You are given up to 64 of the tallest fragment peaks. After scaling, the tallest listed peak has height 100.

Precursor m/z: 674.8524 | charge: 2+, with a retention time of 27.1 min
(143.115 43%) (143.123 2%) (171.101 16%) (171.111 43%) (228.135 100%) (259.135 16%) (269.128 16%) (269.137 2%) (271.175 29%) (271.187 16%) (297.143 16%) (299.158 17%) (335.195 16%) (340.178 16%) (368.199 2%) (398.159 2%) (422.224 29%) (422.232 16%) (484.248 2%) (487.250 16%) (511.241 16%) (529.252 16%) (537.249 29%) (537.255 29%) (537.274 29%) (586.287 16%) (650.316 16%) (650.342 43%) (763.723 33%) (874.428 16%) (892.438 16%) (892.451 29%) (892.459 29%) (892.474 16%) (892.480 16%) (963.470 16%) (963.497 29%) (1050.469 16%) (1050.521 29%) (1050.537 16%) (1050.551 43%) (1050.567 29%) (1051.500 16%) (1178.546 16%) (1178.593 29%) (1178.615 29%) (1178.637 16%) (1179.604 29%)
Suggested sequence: VAGASAEILDSTSK, high, 99%
Theoretical neutral mass: 1347.6882 Da
Share of listed intensity explained: 44%
Bond coverage: 10 of 13
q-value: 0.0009
Source protein: Uncharacterized protein (QYE76_051397, A0AAD8SRT2)
Residues: 39-52
Species: Lolium multiflorum
Observed mass: 1347.690 Da
Order taken from the database: V1-A2, T12-K14
Ions assigned: 143.115 (a(2)); 171.111 (b(2)); 228.135 (b(3)); 335.195 (y(3)); 368.199 (b(5)-H2O); 422.224 (y(4)); 537.249 (y(5)); 586.287 (b(7)); 650.342 (y(6)); 874.428 (y(8)-H2O); 892.459 (y(8)); 963.497 (y(9)); 1050.537 (y(10)); 1178.593 (y(12)); 1179.604 (y(12) M+1)

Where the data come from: Sample source (organism): Lolium multiflorum. Conditions of this sample: material: root. enzyme=trypsin. MS used: TripleTOF 6600.